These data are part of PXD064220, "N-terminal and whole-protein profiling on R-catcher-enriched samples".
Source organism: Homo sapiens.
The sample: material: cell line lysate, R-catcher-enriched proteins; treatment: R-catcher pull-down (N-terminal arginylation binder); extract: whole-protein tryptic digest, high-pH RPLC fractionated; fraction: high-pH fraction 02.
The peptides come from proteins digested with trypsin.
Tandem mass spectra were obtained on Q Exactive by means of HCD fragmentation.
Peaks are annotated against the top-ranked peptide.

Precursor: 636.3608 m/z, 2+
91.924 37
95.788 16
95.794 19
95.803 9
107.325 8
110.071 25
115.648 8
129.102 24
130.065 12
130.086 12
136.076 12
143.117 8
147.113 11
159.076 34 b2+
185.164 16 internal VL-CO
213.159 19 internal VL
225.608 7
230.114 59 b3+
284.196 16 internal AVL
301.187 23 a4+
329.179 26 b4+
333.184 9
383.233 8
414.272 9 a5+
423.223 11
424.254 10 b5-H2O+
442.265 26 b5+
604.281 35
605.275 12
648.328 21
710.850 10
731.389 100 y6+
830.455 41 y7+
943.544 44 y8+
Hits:
1. SAAVLVPLC[Carbamidomethyl]SVR - 90%
Calculated mass: 1270.7067 Da
Source protein: Mitochondrial coenzyme A diphosphatase NUDT8 (NUDT8, Q8WV74)